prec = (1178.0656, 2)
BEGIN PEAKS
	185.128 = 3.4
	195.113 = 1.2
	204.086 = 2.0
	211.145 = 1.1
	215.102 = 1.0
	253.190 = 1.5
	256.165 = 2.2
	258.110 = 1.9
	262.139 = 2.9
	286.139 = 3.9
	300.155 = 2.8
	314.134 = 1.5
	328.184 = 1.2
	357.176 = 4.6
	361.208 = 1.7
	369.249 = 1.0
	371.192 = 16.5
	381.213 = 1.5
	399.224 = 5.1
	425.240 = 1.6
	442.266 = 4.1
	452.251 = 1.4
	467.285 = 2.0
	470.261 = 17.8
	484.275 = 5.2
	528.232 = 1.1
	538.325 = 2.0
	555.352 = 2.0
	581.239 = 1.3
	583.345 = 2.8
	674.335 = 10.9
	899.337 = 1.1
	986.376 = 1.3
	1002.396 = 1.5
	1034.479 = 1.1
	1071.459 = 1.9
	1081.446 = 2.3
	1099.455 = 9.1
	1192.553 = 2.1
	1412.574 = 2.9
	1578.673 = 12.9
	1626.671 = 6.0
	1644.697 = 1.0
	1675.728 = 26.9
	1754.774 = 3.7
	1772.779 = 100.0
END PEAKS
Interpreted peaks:
- 262.139: y2+ +DK
- 361.208: y3+ +V
- 674.335: y6+ +PTD
- 1034.479: y9+ +C(cam)SL
- 1192.553: y11+ +SA
- 1578.673: y14+ +PC(cam)E
- 1675.728: y15+ +P
- 1772.779: y16+ +P
- 185.128: b2+ +AI
- 399.224: b4+ +VD
- 470.261: b5+ +A
- 583.345: b6+ +L
- 1754.774: y16-H2O+
- 381.213: b4-H2O+
- 452.251: b5-H2O+
- 442.266: a5+
- 555.352: a6+
- 195.113: int. PP
- 211.145: int. LP
- 215.102: int. VD
- 286.139: int. VDA
- 300.155: int. DAL
- 314.134: int. PTD
- 328.184: int. IVD
- 528.232: int. PTDVD
- 581.239: int. PPPC(cam)E
Sequence: AIVDALPPPC(cam)ESAC(cam)SLPTDVDK, confident
Monoisotopic mass: 2354.1134 Da
Intensity explained: 76%
Cleavages seen: 11 of 21
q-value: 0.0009
Protein match: Inorganic pyrophosphatase (Ppa1, Q9D819)
Precursor neutral mass: 2354.117 Da
Order not fixed by the main ion series: A1-I2, V3-D4, P9-E11, S12-A13, C14-L16, P17-D19, D21-K22

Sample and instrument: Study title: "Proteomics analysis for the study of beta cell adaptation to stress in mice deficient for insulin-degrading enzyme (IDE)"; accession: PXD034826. Sample origin: Mus musculus. The peptides result from digestion with trypsin. Note that the instrument was timsTOF. The peak lists were processed by MaxQuant, which moves fragments of known charge to their 1+ m/z.